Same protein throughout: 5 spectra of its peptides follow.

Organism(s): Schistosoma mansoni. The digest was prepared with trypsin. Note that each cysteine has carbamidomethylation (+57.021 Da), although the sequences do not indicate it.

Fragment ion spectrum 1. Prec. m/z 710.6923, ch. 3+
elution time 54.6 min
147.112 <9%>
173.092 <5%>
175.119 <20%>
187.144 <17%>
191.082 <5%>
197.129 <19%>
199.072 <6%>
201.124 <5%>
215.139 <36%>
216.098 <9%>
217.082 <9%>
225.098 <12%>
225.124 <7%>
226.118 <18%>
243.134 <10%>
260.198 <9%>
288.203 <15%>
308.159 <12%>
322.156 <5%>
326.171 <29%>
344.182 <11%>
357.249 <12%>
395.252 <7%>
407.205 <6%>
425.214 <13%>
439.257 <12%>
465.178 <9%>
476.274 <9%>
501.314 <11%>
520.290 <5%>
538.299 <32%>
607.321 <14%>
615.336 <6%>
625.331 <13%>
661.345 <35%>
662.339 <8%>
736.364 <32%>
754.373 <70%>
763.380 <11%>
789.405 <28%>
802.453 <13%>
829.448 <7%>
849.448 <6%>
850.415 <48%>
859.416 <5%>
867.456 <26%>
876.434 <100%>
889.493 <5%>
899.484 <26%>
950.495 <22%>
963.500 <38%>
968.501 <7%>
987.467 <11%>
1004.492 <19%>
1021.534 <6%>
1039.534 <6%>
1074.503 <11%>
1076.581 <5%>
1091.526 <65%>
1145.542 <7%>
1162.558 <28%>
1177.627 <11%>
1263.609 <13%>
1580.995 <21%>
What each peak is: y7 at 876.434 | b7 at 754.373 | y9 at 1091.526 | internal LT at 215.139 | y5 at 661.345 | b7-H2O at 736.364 | b5 at 538.299 | internal ELT-H2O at 326.171 | y10 at 1162.558 | y6 at 789.405 | b8 at 867.456 | b9-H2O at 950.495 | y1 at 175.119 | internal LT-H2O at 197.129 | y8 at 1004.492 | internal LT-CO at 187.144 | y2 at 288.203 | b6-H2O at 607.321 | b4 at 425.214 | y11 at 1263.609 | b6 at 625.331 | b2 at 225.098 | y9-NH3 at 1074.503 | y8-NH3 at 987.467 | internal ELT at 344.182 | y4 at 501.314 | internal EL at 243.134 | internal SE at 217.082 | internal SQ at 216.098 | y10-NH3 at 1145.542 | b9 at 968.501 | internal EL-H2O at 225.124 | b10 at 1039.534 | internal SE-H2O at 199.072 | b10-H2O at 1021.534 | b4-H2O at 407.205 | b8-H2O at 849.448 | internal SI at 201.124 | internal TA at 173.092 | b5-H2O at 520.290 | y7-NH3 at 859.416
ID: HSSILSELTASQSQCNVLR
Probability: 99%
Lower-ranked matches: none in contention

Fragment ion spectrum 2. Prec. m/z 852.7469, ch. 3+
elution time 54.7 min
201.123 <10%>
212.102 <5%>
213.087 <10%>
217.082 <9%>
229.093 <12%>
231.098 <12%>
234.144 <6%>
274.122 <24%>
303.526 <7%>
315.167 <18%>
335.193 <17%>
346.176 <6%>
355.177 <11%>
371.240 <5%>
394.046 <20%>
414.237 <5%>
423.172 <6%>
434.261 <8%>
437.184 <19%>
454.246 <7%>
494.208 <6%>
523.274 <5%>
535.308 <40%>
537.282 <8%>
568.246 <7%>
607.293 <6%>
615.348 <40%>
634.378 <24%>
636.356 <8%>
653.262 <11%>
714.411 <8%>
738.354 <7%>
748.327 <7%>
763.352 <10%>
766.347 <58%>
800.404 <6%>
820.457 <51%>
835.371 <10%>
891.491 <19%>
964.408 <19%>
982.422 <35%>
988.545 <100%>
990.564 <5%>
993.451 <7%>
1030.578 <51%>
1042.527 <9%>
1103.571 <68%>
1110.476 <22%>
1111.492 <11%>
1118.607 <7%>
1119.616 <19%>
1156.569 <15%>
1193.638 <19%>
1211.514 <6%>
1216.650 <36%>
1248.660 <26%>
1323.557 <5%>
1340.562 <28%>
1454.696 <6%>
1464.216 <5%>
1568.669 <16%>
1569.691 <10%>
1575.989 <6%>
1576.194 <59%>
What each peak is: y9 at 988.545 | y10 at 1103.571 | b7 at 766.347 | y7 at 820.457 | y5 at 535.308 | y11 at 1216.650 | b9 at 982.422 | b12 at 1340.562 | y6 at 634.378 | b10 at 1110.476 | b9-H2O at 964.408 | y8 at 891.491 | y3 at 335.193 | b14 at 1568.669 | internal TE at 231.098 | b6 at 653.262 | internal PAW at 355.177 | b8-H2O at 835.371 | internal LS at 201.123 | internal DP at 213.087 | b2 at 217.082 | y4 at 434.261 | internal PAWV at 454.246 | a7 at 738.354 | b7-H2O at 748.327 | b11 at 1211.514 | y2 at 234.144 | b12-NH3 at 1323.557
ID: DTQNHGLSEQTEIDPAWVTVTSK
Probability: 99%
Lower-ranked matches: none in contention

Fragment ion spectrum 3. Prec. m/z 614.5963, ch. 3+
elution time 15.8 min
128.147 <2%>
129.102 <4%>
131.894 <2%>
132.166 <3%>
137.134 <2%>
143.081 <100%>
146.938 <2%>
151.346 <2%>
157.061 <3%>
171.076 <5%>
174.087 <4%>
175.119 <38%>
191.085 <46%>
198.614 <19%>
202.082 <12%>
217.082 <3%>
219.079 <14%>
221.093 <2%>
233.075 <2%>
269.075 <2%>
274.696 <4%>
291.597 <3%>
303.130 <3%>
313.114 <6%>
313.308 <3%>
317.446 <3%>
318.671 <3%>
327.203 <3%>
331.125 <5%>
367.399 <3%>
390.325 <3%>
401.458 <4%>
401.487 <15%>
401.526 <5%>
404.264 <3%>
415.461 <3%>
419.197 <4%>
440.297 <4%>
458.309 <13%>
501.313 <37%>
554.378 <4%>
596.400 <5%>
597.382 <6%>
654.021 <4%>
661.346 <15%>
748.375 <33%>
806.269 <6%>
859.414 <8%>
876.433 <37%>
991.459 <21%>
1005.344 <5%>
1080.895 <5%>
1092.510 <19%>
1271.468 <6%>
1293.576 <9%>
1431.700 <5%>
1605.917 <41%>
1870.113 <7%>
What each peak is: a2 at 191.085 | y1 at 175.119 | y4 at 501.313 | y7 at 876.433 | y6 at 748.375 | y8 at 991.459 | y9 at 1092.510 | y5 at 661.346 | b2 at 219.079 | internal NS at 202.082 | y11 at 1293.576 | y7-NH3 at 859.414 | internal NSE-H2O at 313.114 | internal NSE at 331.125 | internal NS-CO at 174.087 | internal SE at 217.082 | internal SNT at 303.130 | internal PTK at 327.203 | y3 at 404.264
ID: SMNSESNTDQSCPTKR
Probability: 99%
Lower-ranked matches: none in contention

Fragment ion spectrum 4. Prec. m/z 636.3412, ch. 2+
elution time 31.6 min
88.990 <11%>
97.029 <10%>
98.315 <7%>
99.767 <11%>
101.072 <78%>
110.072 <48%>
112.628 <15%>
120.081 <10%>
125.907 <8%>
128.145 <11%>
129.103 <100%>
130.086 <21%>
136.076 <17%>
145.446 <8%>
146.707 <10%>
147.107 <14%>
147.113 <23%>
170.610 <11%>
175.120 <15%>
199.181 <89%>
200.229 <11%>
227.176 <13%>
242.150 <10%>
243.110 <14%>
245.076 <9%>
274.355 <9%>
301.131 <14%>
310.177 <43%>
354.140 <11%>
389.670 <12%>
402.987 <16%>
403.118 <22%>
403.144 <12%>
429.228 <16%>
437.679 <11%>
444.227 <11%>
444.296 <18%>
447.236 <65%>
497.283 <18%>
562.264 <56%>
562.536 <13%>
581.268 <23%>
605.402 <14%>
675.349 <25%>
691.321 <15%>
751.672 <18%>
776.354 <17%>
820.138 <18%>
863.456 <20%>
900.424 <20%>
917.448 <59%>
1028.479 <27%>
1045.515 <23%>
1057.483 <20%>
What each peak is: y1-H2O at 129.103 | a2 at 199.181 | immonium Q at 101.072 | y3 at 447.236 | y7 at 917.448 | y4 at 562.264 | immonium H at 110.072 | y2 at 310.177 | y8-NH3 at 1028.479 | y5 at 675.349 | y8 at 1045.515 | y1 at 147.113 | y1-NH3 at 130.086 | y7-NH3 at 900.424 | immonium Y at 136.076 | y3-H2O at 429.228 | internal QN at 243.110 | internal HY at 301.131 | b2 at 227.176 | internal LQ at 242.150
ID: LLQNQIDHYK
Probability: 99%
Lower-ranked matches: none in contention

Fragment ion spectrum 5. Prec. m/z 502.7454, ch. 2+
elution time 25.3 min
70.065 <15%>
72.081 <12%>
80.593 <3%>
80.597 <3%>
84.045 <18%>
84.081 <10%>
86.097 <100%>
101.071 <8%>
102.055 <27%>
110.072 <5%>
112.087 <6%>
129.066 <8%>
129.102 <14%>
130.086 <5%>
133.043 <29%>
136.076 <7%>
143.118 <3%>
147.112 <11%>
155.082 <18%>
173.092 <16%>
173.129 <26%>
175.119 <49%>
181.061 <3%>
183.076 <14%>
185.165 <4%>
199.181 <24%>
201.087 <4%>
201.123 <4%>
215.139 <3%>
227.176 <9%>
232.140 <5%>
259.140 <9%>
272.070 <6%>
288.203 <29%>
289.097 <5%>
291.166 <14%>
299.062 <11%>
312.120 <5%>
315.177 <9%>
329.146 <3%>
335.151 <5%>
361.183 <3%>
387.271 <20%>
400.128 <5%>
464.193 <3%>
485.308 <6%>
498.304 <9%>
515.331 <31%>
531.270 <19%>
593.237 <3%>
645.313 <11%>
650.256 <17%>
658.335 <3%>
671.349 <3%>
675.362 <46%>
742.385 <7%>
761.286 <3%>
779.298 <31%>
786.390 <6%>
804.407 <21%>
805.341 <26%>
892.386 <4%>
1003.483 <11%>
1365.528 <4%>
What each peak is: immonium L/I at 86.097 | y1 at 175.119 | y5 at 675.362 | y4 at 515.331 | y2 at 288.203 | immonium C(cam) at 133.043 | a1 at 102.055 | y6 at 804.407 | y3 at 387.271 | immonium E-H2O at 84.045 | a2 at 173.092 | b2-H2O at 183.076 | immonium V at 72.081 | y4-NH3 at 498.304 | immonium Q at 101.071 | immonium R-NH3 at 112.087 | y6-H2O at 786.390 | b3-H2O at 312.120 | internal CQ at 289.097 | b2 at 201.087 | y5-NH3 at 658.335
ID: EAECQVLR
Probability: 99%
Lower-ranked matches: none in contention
Probable co-eluting peptide: LLEGEECR/2 at m/z 503.24, with b2 at 227.176 | y2 at 335.151 | y3 at 464.193 | y4 at 593.237 | y5 at 650.256 | y6 at 779.298 | y7 at 892.386

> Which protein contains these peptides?
TMF_TATA_bd domain-containing protein (A0A3Q0KU06).

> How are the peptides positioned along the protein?
DTQNHGLSEQTEIDPAWVTVTSK (159-181), SMNSESNTDQSCPTKR (245-260), EAECQVLR (366-373), HSSILSELTASQSQCNVLR (575-593), LLQNQIDHYK (739-748).

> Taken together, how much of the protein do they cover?
In residues: 76 of 1039, or 7%.